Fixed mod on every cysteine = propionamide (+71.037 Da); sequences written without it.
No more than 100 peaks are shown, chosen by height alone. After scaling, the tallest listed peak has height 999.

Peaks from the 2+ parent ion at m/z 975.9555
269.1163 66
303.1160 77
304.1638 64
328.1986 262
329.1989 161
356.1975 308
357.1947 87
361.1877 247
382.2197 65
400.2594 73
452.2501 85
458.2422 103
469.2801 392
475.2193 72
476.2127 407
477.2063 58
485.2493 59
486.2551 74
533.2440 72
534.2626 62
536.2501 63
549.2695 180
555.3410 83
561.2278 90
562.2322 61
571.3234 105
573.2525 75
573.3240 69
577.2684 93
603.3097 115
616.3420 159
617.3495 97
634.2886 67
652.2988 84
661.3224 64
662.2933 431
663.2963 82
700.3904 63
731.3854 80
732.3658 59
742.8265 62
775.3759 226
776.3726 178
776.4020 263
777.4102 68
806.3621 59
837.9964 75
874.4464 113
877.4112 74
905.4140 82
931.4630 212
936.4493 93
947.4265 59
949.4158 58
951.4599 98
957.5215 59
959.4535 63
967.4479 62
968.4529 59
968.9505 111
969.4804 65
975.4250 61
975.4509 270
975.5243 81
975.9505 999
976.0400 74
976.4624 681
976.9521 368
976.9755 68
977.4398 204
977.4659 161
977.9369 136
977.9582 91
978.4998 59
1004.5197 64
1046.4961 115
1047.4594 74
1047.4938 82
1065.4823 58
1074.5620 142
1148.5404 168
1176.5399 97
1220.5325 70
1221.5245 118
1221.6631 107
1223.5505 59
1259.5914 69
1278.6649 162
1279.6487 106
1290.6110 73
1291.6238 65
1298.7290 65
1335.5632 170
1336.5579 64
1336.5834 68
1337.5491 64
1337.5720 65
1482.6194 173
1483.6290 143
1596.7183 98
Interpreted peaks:
y2	304.1638
a4	328.1986
b4	356.1975
y3	361.1877
b5-NH3	452.2501
b5	469.2801
y4	476.2127
b6	616.3420
b6 iso1	617.3495
y5	662.2933
y5 iso1	663.2963
b7	731.3854
y6	775.3759
y6 iso1	776.3726
y7	874.4464
b8	905.4140
y8	931.4630
parent-NH3²⁺	967.4479
y9	1046.4961
y9 iso1	1047.4938
a11	1148.5404
b11	1176.5399
y10	1220.5325
y11	1335.5632
y11 iso1	1336.5579
y11 iso2	1337.5720
y12	1482.6194
y12 iso1	1483.6290
Peptide matches:
  AQGVLFDCDGVLWN(deam)GER [0.99]
Formula: C85H127N23O28S | Matched intensity: 36% | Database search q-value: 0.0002 | Protein: Chronophin (PDXP, Q96GD0) | Organism: Homo sapiens | Neutral mass: 1949.896 Da

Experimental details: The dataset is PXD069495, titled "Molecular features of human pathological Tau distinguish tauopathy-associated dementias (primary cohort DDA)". Source organism: Homo sapiens. The sample: material: cerebral cortex; clinical group: Alzheimer disease; extract: sarkosyl-insoluble fraction. The digestion used trypsin. Recorded on timsTOF Pro.